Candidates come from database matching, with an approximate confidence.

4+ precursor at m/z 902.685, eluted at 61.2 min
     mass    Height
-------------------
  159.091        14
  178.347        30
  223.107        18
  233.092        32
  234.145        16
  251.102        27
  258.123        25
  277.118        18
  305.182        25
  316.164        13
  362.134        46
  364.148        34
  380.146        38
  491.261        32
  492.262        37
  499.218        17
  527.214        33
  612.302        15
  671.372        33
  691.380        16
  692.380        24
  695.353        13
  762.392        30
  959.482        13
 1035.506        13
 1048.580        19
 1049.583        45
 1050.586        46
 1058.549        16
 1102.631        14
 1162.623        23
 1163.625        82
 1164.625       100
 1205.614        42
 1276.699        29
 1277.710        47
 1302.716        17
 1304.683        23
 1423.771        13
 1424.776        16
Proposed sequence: DHDKPIQEVIVDLTDGGVDYSFEC(+57.02)IGNVSVMR
Probability: 0.60
Other contenders: n/a
Precursor neutral mass: 3606.711 Da
Identified fragments:
492.26,y4
695.35,b12^2
762.39,y7
1035.51,y9
Likely also present: YSEFINFPISLWASK (2+), giving y2 234.15, b2 251.10, y3 305.18, b3 380.15, y4 491.26, b4 527.21, y6 691.38, y9 1048.58, y10 1162.62

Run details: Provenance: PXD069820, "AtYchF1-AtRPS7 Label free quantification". The sample was prepared from Arabidopsis thaliana. Conditions of this sample: material: whole seedlings; time: 11 days old. Proteolysis: trypsin. Setup: Orbitrap Fusion Lumos, HCD.